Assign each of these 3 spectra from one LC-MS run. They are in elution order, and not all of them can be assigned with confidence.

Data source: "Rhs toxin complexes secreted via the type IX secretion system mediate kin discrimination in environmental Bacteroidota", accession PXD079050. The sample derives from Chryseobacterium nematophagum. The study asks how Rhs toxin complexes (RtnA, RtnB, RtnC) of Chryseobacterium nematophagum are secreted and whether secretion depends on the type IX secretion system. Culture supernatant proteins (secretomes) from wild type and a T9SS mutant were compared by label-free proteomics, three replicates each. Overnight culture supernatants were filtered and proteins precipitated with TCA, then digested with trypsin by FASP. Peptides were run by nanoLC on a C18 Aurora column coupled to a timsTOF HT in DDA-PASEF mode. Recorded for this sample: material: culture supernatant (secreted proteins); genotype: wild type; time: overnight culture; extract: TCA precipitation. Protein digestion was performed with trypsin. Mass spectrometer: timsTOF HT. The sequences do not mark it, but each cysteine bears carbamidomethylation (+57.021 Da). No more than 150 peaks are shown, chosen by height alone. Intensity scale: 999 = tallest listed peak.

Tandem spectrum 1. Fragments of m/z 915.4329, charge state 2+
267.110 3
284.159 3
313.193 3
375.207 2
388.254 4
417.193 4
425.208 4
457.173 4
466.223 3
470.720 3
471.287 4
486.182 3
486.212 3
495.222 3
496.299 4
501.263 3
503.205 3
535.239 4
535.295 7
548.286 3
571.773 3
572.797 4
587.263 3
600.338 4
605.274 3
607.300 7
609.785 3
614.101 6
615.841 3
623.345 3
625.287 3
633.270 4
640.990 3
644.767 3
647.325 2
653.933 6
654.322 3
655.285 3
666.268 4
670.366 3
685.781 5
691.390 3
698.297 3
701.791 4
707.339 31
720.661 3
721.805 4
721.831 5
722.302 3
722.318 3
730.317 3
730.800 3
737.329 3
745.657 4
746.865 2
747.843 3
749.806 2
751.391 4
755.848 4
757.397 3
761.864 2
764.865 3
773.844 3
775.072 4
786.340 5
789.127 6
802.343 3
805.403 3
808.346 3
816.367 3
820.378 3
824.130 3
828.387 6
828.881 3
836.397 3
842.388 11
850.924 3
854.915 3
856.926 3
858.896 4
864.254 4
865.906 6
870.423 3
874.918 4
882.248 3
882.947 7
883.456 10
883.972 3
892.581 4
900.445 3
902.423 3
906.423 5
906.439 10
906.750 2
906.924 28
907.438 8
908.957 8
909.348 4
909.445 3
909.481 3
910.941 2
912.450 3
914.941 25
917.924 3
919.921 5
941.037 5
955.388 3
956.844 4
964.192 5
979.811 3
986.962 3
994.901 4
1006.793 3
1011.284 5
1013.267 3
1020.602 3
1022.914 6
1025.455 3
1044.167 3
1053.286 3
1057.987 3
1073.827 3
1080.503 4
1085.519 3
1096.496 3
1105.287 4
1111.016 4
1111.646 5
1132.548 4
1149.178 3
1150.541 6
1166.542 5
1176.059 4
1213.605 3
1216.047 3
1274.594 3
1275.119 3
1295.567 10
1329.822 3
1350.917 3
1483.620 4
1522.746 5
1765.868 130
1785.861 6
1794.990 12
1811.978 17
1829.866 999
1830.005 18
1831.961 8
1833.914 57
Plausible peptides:
  ISTN[Deamidated]AEERYTEM[Oxidation]QLK (prob. 0.55)
Measured neutral mass: 1828.851 Da
Peak assignments:
* 1829.866 = p
* 707.339 = y11++
* 906.924 = p-NH3++
* 842.388 = b14++
* 1295.567 = b11
* 906.439 = p-H2O++
* 535.295 = y4
* 607.300 = y9++
* 1166.542 = b10
* 417.193 = b4
* 755.848 = y12-H2O++
* 858.896 = y14++
* 388.254 = y3
* 721.805 = b12++
* 600.338 = y5-CH4SO
* 722.302 = b12++ iso1
* 902.423 = b8
* 1213.605 = y9
* 764.865 = y12++
* 284.159 = b3-H2O

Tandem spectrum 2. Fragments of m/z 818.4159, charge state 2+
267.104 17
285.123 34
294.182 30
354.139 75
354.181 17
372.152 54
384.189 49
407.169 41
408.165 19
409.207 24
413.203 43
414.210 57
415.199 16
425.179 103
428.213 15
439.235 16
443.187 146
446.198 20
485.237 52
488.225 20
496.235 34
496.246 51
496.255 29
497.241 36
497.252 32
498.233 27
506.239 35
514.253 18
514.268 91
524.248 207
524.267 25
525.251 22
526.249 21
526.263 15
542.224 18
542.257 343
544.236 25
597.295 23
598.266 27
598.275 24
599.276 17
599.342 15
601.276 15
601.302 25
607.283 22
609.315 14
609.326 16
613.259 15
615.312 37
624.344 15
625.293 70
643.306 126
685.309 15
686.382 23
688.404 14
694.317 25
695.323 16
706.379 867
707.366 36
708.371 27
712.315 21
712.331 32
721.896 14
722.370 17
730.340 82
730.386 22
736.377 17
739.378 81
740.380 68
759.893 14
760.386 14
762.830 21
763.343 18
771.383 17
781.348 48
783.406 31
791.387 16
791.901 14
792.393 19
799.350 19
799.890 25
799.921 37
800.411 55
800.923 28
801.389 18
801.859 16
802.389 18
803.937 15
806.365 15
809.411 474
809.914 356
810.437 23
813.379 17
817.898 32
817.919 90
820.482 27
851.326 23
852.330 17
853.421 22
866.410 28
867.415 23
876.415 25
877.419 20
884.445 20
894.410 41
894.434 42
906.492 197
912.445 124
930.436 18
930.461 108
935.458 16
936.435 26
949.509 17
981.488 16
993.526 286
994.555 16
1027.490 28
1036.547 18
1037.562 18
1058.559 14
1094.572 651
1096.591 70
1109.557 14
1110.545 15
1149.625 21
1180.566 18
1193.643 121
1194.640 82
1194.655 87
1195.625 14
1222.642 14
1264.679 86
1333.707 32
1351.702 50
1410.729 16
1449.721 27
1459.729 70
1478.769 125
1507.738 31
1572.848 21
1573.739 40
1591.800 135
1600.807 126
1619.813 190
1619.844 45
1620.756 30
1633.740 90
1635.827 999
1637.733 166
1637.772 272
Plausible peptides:
  GTS[Dehydrated]GSAVTSSIPLSDFK (prob. 0.65)
  GTSGS[Dehydrated]AVTSSIPLSDFK (prob. 0.10)
  GT[Dehydrated]SGSAVTSSIPLSDFK (prob. 0.10)
The doubt is over which residue is modified.
Measured neutral mass: 1634.817 Da
Peak assignments (top candidate):
* 1635.827 = p
* 706.379 = y6
* 1094.572 = y10
* 809.411 = p-H2O++
* 809.914 = p-H2O++ iso1
* 542.257 = b7
* 993.526 = y9
* 524.248 = b7-H2O
* 906.492 = y8
* 443.187 = b6
* 643.306 = b8
* 912.445 = b11-H2O
* 1193.643 = y11
* 930.461 = b11
* 425.179 = b6-H2O
* 1194.655 = y11 iso1
* 1264.679 = y12
* 1194.640 = y11 iso1
* 730.340 = b9
* 739.378 = y15++
* 354.139 = b5-H2O
* 625.293 = b8-H2O
* 1459.729 = y15-H2O
* 372.152 = b5
* 1351.702 = y13
* 413.203 = int PLSD
* 615.312 = a8
* 285.123 = b4
* 496.235 = y4
* 1333.707 = y13-H2O
* 712.331 = b9-H2O
* 294.182 = y2
* 1027.490 = b12
* 409.207 = y3
* 525.251 = b7-H2O iso1
* 730.386 = y15-H2O++
* 799.350 = b10-H2O
* 267.104 = b4-H2O
* 609.326 = y5

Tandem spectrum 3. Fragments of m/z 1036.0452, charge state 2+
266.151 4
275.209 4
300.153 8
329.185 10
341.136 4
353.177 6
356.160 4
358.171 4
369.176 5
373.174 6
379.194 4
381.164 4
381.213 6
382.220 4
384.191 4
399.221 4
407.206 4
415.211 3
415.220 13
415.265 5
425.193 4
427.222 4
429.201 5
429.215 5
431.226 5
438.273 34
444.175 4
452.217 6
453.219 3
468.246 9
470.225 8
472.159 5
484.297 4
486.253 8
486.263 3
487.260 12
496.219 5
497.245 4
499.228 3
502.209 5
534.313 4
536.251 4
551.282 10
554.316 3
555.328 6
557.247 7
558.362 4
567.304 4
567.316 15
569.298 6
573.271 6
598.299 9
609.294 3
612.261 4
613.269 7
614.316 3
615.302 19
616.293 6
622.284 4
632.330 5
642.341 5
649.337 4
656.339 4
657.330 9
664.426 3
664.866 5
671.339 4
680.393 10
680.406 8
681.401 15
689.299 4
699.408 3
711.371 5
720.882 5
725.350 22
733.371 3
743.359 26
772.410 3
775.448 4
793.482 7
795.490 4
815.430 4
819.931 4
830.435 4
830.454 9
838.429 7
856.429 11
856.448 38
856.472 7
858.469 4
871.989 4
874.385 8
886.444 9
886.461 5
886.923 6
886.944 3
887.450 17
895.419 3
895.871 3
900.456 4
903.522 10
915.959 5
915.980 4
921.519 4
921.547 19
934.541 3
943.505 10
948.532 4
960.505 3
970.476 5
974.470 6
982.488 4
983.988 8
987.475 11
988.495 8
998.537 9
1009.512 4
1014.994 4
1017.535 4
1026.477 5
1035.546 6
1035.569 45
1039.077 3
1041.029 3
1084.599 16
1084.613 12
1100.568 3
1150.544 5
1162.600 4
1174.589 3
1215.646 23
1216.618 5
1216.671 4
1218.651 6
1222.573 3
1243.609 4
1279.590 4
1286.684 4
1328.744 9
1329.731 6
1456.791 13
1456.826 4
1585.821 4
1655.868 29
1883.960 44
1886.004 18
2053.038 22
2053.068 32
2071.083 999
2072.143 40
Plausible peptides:
  SVIDAQ[Deamidated]QLMYQLLEYKK (prob. 0.95)
Elemental formula: C94H151N21O29S | Calculated monoisotopic mass: 2070.0707 Da | Protein match: Triosephosphate isomerase (tpiA, A0A3M7L7U7) | Measured neutral mass: 2070.076 Da
Peak assignments:
* 2071.083 = p
* 856.448 = b8
* 438.273 = y3
* 743.359 = b7
* 1215.646 = y9
* 725.350 = b7-H2O
* 615.302 = b6
* 921.547 = y7
* 1084.599 = y8
* 567.316 = y4
* 415.220 = b4
* 1456.791 = y11
* 987.475 = b9
* 903.522 = y7-H2O
* 1328.744 = y10
* 468.246 = b5-H2O
* 486.253 = b5
* 680.406 = y5
* 838.429 = b8-H2O
* 793.482 = y6
* 1150.544 = b10
* 886.461 = y14++
* 664.866 = y10++
* 275.209 = y2
* 819.931 = y13-H2O++
* 1585.821 = y12